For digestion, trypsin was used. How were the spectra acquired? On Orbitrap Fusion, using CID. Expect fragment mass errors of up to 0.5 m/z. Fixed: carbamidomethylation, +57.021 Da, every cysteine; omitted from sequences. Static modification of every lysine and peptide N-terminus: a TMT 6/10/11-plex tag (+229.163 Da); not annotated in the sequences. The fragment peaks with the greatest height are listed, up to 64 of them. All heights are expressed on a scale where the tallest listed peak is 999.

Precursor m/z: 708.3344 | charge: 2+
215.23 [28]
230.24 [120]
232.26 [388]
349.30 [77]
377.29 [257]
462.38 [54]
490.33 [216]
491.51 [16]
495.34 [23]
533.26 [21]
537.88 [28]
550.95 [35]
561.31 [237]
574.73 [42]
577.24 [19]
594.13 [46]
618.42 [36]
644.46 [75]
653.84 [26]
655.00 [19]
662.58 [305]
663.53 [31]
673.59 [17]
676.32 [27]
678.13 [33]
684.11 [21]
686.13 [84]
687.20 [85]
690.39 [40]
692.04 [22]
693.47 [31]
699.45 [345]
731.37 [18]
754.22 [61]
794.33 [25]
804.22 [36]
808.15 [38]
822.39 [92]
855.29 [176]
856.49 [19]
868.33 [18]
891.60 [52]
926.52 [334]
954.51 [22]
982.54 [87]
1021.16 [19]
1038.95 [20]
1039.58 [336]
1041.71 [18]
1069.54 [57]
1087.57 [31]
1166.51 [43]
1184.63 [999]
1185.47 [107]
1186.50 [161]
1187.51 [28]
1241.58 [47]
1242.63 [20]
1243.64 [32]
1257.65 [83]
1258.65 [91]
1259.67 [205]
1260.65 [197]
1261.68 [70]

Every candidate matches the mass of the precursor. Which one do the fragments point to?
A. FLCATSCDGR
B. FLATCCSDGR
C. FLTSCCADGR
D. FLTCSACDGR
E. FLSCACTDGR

FLATCCSDGR, candidate B.

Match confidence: 0.99
Fragment assignments: y2 232.26, y6 754.22, y7 855.29, y8 926.52, y9 1039.58, b1 377.29, b2 490.33, b3 561.31, b4 662.58, b5 822.39, b6 982.54, b7 1069.54, b8 1184.63, b9 1241.58, y2-17 215.23, b4-18 644.46, b8-18 1166.51, a1 349.30, a2 462.38, a6 954.51, parent-18(2+) 699.45, b2 iso1 491.51, b4 iso1 663.53, b8 iso1 1185.47, b9 iso1 1242.63